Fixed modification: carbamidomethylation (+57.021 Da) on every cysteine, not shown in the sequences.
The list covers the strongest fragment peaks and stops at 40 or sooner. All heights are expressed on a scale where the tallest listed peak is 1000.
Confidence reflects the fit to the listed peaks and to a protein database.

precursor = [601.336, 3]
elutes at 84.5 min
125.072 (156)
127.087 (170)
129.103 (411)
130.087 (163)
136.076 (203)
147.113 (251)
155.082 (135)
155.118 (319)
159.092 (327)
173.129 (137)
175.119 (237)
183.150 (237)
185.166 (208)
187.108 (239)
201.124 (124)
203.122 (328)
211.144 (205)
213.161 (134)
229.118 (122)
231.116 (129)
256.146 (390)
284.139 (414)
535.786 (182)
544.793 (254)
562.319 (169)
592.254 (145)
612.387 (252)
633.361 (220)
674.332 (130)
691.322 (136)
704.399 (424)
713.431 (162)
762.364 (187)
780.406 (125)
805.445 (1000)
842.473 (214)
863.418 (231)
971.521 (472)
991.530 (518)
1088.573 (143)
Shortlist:
1. [Acetyl]-FVRRIPWTAASSQLK	0.90
Formula: C83H132N24O21
Calculated mass: 1800.9999 Da
Intensity explained: 41%
Taxon: Homo sapiens
Marked peaks: 147.113 = y1+, 562.319 = y5+, 633.361 = y6+, 704.399 = y7+, 805.445 = y8+, 991.530 = y9+, 1088.573 = y10+, 544.793 = y10++, 129.103 = y1-H2O+, 130.087 = y1-NH3+, 535.786 = y10-H2O++, 159.092 = Imm-W
Probably co-isolated: VMEETPNILR [z=2] - 175.119 = y1+, 231.116 = b2+, 612.387 = y5+, 713.431 = y6+, 842.473 = y7+, 971.521 = y8+

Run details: The sample material stems from Homo sapiens. Sample conditions: material: colon mucosa biopsy; clinical group: rheumatoid arthritis, gastrointestinal healthy; method: label-free LC-MS/MS, Q Exactive Plus, positive DDA. Spectra were acquired by HCD fragmentation.